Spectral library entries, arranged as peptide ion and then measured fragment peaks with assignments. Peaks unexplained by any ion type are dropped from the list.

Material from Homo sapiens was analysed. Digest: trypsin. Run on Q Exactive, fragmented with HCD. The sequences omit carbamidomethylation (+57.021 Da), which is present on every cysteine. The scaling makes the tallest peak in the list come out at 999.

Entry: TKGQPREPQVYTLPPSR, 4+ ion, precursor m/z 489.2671
101.071: 75 "imm(Q)"
136.076: 479 "imm(Y)"
175.119: 178 "y(1)"
183.149: 77 "internal LP-CO"
211.144: 42 "internal LP"
226.118: 101 "internal QP"
228.632: 219 "y(4)(2+)"
230.150: 54 "b(2)"
342.178: 50 "y(3)-NH3"
359.203: 239 "y(3)"
439.230: 80 "y(4)-NH3"
456.256: 999 "y(4)"
511.772: 291 "b(9)(2+)"
561.306: 283 "b(10)(2+)"
569.341: 77 "y(5)"
642.838: 65 "b(11)(2+)"
643.339: 70 "b(11)(2+) M+1"
670.387: 188 "y(6)"
684.357: 114 "b(12)-H2O(2+)"
693.362: 42 "b(12)(2+)"
707.380: 48 "internal PREPQV"
833.450: 48 "y(7)"
1022.536: 66 "b(9)"
P(correct): 99%

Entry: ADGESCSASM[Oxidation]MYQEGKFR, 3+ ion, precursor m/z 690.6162
102.055: 137 "imm(E)"
120.081: 128 "imm(F)"
136.076: 290 "imm(Y)"
159.076: 551 "a(2)"
175.119: 266 "y(1)"
187.071: 999 "b(2)"
244.093: 510 "b(3)"
274.103: 155 "internal GES"
302.098: 153 "internal DGE"
322.187: 223 "y(2)"
355.125: 136 "b(4)-H2O"
507.303: 481 "y(4)"
614.791: 213 "y(10)-CH4SO(2+)"
636.345: 510 "y(5)"
646.790: 328 "y(10)(2+)"
650.310: 174 "y(11)-CH4SO(2+)"
682.302: 297 "y(11)(2+)"
693.826: 352 "y(12)-CH4SO(2+)"
725.825: 557 "y(12)(2+)"
764.404: 694 "y(6)"
773.841: 270 "y(13)-CH4SO(2+)"
805.839: 369 "y(13)(2+)"
817.356: 472 "y(14)-CH4SO(2+)"
849.356: 615 "y(14)(2+)"
927.467: 719 "y(7)"
1058.506: 635 "y(8)"
1141.544: 231 "y(9)-CH4SO"
1205.539: 146 "y(9)"
1228.577: 346 "y(10)-CH4SO"
1292.573: 335 "y(10)"
1299.613: 124 "y(11)-CH4SO"
1363.611: 131 "y(11)"
1386.650: 146 "y(12)-CH4SO"
1450.641: 132 "y(12)"
P(correct): 95%

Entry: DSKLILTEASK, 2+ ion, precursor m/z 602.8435
102.055: 41 "imm(E)"
129.102: 999 "y(1)-H2O"
130.086: 56 "y(1)-NH3"
147.113: 119 "y(1)"
175.071: 45 "a(2)"
187.144: 41 "internal LT-CO"
203.065: 40 "b(2)"
215.139: 118 "internal LT"
216.134: 136 "y(2)-H2O"
234.145: 134 "y(2)"
305.182: 136 "y(3)"
313.151: 129 "b(3)-H2O"
329.218: 35 "internal SKL"
331.161: 99 "b(3)"
416.249: 33 "a(4)"
426.234: 194 "b(4)-H2O"
434.224: 75 "y(4)"
444.245: 266 "b(4)"
501.813: 149 "y(9)(2+)"
535.272: 232 "y(5)"
545.329: 107 "y(10)(2+)"
557.328: 86 "b(5)"
593.835: 51 "p-H2O(2+)"
594.329: 46 "p-NH3(2+)"
648.355: 447 "y(6)"
761.439: 711 "y(7)"
856.507: 37 "y(8)-H2O"
874.521: 580 "y(8)"
1002.617: 41 "y(9)"
P(correct): 99%

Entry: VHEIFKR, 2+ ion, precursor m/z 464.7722
102.055: 77 "imm(E)"
110.071: 577 "imm(H)"
120.081: 215 "imm(F)"
175.119: 361 "y(1)"
209.140: 126 "a(2)"
237.135: 424 "b(2)"
338.182: 62 "a(3)"
366.177: 129 "b(3)"
415.237: 814 "y(6)(2+)"
450.282: 107 "y(3)"
479.261: 225 "b(4)"
563.366: 343 "y(4)"
674.397: 70 "y(5)-H2O"
692.408: 999 "y(5)"
829.468: 71 "y(6)"
P(correct): 99%

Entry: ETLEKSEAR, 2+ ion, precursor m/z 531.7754
102.055: 116 "a(1)"
112.087: 25 "imm(R-NH3)"
158.092: 31 "y(1)-NH3"
175.119: 194 "y(1)"
187.144: 109 "internal TL-CO"
203.102: 171 "a(2)"
213.087: 329 "b(2)-H2O"
215.139: 131 "internal TL"
217.081: 10 "internal SE"
229.129: 30 "y(2)-NH3"
231.097: 226 "b(2)"
240.134: 151 "internal EK-H2O"
243.134: 138 "internal LE"
246.156: 497 "y(2)"
258.144: 12 "internal EK"
287.153: 23 "y(5)-NH3(2+)"
295.666: 111 "y(5)(2+)"
326.170: 219 "b(3)-H2O"
344.180: 56 "b(3)"
351.182: 125 "y(6)-H2O(2+)"
360.188: 112 "y(6)(2+)"
375.198: 93 "y(3)"
416.729: 343 "y(7)(2+)"
444.219: 24 "y(4)-H2O"
455.214: 25 "b(4)-H2O"
458.247: 51 "y(8)-H2O(2+)"
462.230: 823 "y(4)"
467.253: 339 "y(8)(2+)"
473.224: 28 "b(4)"
522.769: 922 "p-H2O(2+)"
572.314: 23 "y(5)-H2O"
573.298: 44 "y(5)-NH3"
590.324: 959 "y(5)"
670.338: 27 "b(6)-H2O"
688.348: 25 "b(6)"
701.355: 104 "y(6)-H2O"
702.341: 46 "y(6)-NH3"
719.366: 999 "y(6)"
799.383: 38 "b(7)-H2O"
814.438: 11 "y(7)-H2O"
815.426: 28 "y(7)-NH3"
817.394: 41 "b(7)"
832.450: 560 "y(7)"
933.500: 42 "y(8)"
P(correct): 99%

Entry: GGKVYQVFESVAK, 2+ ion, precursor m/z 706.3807
101.071: 61 "imm(Q)"
120.081: 200 "imm(F)"
129.102: 999 "y(1)-H2O"
130.086: 103 "y(1)-NH3"
136.076: 66 "imm(Y)"
147.113: 196 "y(1)"
186.124: 68 "internal GK"
200.139: 40 "y(2)-H2O"
201.123: 40 "y(2)-NH3"
218.150: 145 "y(2)"
225.134: 46 "b(3)-H2O"
243.145: 206 "b(3)"
247.144: 33 "internal VF"
258.145: 58 "internal SVA"
277.118: 35 "internal FE"
292.129: 48 "internal YQ"
314.219: 75 "a(4)"
317.218: 42 "y(3)"
324.203: 175 "b(4)-H2O"
342.213: 435 "b(4)"
391.197: 83 "internal VYQ"
404.250: 153 "y(4)"
477.279: 42 "a(5)"
505.277: 86 "b(5)"
533.291: 56 "y(5)"
633.333: 46 "b(6)"
649.361: 36 "y(11)(2+)"
680.361: 174 "y(6)"
732.405: 66 "b(7)"
779.429: 188 "y(7)"
889.483: 39 "y(8)-H2O"
890.462: 74 "y(8)-NH3"
907.488: 172 "y(8)"
1070.550: 610 "y(9)"
1077.539: 36 "b(10)-H2O"
1095.556: 39 "b(10)"
1169.618: 213 "y(10)"
P(correct): 99%